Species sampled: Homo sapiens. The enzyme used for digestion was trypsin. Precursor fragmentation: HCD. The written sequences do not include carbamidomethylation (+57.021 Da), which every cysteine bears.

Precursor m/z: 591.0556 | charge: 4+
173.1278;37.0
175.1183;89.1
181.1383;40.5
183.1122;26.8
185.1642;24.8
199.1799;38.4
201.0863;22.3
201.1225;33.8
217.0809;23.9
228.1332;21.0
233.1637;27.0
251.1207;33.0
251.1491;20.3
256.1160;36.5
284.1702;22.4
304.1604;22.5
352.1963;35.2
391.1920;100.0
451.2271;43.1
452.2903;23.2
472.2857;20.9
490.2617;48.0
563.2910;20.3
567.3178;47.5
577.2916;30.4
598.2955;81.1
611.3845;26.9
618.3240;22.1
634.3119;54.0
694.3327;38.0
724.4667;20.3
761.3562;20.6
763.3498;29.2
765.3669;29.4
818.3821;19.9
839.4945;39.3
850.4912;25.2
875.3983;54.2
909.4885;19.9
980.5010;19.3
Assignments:
mz,ion
175.1183,y1 +R
304.1604,y2 +E
391.1920,y3 +S
490.2617,y4 +V
577.2916,y5 +S
634.3119,y6 +G
763.3498,y7 +E
611.3845,b5
724.4667,b6 +I
839.4945,b7 +D
199.1799,a2
Top candidate: LLRDLIDKQTWTDEGSVSER
Match probability: 0.99
Molecular formula: C101H165N29O36 | Calculated mass: 2360.1972 Da | Mass error: -1.7 ppm | Intensity explained: 36% | Cleavages seen: 10 of 19 | Protein: Endoplasmic reticulum aminopeptidase 1 (ERAP1, Q9NZ08) | Taxon: Homo sapiens | Precursor neutral mass: 2360.193 Da | Order not shown by the fragments: L1-L5, K8-D13